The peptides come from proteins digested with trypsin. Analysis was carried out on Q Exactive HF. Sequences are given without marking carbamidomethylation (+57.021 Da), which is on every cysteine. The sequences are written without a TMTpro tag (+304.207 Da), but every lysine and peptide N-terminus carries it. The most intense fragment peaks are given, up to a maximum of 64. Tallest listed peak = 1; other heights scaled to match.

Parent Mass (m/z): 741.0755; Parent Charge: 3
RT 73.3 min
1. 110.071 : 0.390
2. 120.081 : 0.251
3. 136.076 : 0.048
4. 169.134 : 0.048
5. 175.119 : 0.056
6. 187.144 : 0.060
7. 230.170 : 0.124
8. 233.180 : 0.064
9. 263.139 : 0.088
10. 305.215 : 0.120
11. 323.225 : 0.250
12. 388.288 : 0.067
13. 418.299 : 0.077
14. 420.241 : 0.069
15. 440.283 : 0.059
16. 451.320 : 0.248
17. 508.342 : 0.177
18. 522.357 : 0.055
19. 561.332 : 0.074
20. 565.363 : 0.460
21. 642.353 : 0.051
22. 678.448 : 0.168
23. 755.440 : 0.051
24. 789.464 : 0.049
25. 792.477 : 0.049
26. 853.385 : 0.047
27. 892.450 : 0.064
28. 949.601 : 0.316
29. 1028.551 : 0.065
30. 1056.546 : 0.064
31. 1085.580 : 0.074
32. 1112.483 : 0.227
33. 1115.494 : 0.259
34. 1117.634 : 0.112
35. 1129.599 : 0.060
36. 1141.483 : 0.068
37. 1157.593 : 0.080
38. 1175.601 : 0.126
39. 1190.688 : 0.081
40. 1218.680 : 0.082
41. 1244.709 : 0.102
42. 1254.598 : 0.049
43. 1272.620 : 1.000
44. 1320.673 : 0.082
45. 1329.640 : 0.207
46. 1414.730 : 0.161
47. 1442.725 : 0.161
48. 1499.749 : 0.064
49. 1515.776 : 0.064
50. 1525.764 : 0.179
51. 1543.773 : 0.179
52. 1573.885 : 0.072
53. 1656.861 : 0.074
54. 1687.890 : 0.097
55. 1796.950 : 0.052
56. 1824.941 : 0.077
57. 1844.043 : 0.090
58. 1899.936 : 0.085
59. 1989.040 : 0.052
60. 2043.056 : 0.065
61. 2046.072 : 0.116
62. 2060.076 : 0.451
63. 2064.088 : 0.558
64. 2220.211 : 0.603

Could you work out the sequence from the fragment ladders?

At charge 3+, a precursor m/z of 741.0755 gives a neutral mass of 2220.205 Da.

We read the y series from the C-terminus, starting from water plus a proton (19.018):
y1 451.320: +432.302 = K(+304.21)
y2 508.342: +57.022 = G
y3 565.363: +57.021 = G
y4 678.448: +113.085 = L/I
y(n) 949.601: +271.153 = residues left unassigned
Subtracting the last y ion from MH+: 1271.61 = residues left unassigned

b series read N-terminus first; origin at a proton (1.007):
b1 420.241: +419.234 = D with the terminal +304.21
b(n) 1056.546: +636.305 = residues left unassigned
b(n) 1157.593: +101.047 = T
b(n) 1272.620: +115.027 = perhaps D
b(n) 1329.640: +57.020 = G
b(n) 1442.725: +113.085 = L/I
b(n) 1543.773: +101.048 = T
b(n) 1656.861: +113.088 = L/I
From the last b ion to the whole peptide (MH+, less water): 546.34 = a gap that could be K(+304.21) + N

Partial sequence: D[636.305]T[115.027]GLTLGGK. I and L are not distinguished.

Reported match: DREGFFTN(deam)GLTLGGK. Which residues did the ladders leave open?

REGFF weighs 636.302, for the gap of 636.305.
N(deam) weighs 115.027, for the gap of 115.027.
Its calculated mass is 2220.204 Da, and the precursor gives 2220.205.

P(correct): 99%
Marked peaks:
imm F	120.08
cleaved tag	305.22
b1+	420.24
y1+	451.32
y2+	508.34
y3+	565.36
y4+	678.45
b5-NH3+	892.45
y7+	949.60
a6+	1028.55
b6+	1056.55
a7+	1129.60
b7+	1157.59
b8-H2O+	1254.60
b8+	1272.62
b9+	1329.64
a10+	1414.73
b10+	1442.73
a11+	1515.78
b11-H2O+	1525.76
b11+	1543.77
b12+	1656.86